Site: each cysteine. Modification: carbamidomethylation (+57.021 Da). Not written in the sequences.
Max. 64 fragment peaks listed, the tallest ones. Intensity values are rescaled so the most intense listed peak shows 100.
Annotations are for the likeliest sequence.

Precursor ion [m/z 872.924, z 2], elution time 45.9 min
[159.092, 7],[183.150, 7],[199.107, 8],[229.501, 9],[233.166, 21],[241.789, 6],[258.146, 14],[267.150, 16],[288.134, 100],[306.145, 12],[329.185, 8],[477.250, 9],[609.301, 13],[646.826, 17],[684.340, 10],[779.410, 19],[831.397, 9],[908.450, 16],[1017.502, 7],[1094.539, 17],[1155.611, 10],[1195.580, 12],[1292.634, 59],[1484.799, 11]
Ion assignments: 609.301 is y4; 779.410 is y6 +GL; 908.450 is y7 +E; 1094.539 is y8 +W; 1195.580 is y9 +T; 1292.634 is y10 +P; 646.826 is y10 2+; 306.145 is b3 +GTF; 258.146 is y2-H2O; 288.134 is b3-H2O; 199.107 is internal-PT; 684.340 is internal-PTWEGL; 159.092 is immonium W
Shortlist:
1. GTFFPTWEGLFWEK (confidence 99%)
Share of listed intensity explained: 73% | Backbone bonds with an ion: 7 of 13 | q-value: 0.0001 | Observed mass: 1743.833 Da | Stretches of unproven order: G1-F3, G9-L10, F11-K14

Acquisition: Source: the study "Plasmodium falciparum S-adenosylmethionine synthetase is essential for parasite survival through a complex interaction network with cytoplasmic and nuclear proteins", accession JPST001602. The sample: organism: Plasmodium falciparum; strain: NF54; extract: streptavidin pull-down of biotinylated proteins; method: nanoLC-MS/MS Orbitrap Exploris 480 DDA positive mode. Protease: trypsin. Fragmentation mode: HCD.